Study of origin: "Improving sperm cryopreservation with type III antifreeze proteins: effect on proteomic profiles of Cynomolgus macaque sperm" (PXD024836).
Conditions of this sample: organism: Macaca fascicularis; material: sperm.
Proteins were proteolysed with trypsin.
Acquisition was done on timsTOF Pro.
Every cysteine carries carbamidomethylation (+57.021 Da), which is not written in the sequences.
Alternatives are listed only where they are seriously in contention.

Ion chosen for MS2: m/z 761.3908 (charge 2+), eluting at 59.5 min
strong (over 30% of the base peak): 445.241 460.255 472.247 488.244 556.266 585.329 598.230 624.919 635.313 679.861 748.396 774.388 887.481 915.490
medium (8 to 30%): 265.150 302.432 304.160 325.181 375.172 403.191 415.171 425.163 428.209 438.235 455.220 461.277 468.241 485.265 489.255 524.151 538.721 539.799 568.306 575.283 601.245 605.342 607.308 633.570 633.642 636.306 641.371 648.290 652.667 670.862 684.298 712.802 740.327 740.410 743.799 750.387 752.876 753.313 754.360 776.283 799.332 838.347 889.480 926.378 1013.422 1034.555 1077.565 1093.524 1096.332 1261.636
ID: YPNLFISLEPNSK
How sure: 0.99
Modifications: none
Elemental formula: C71H108N16O21
Error: -13.4 ppm
Explained intensity: 38%
Stretches of unproven order: P2-N3, S7-E9, P10-K13
Peak identities: [(445.241, "y4"), (774.388, "y7"), (887.481, "y8"), (1034.555, "y9"), (679.861, "y12(2+)"), (375.172, "b3"), (488.244, "b4"), (635.313, "b5"), (748.396, "b6"), (1077.565, "b9"), (428.209, "y4-NH3"), (556.266, "y5-H2O"), (670.862, "y12-H2O(2+)"), (460.255, "a4"), (752.876, "precursor-NH3(2+)")]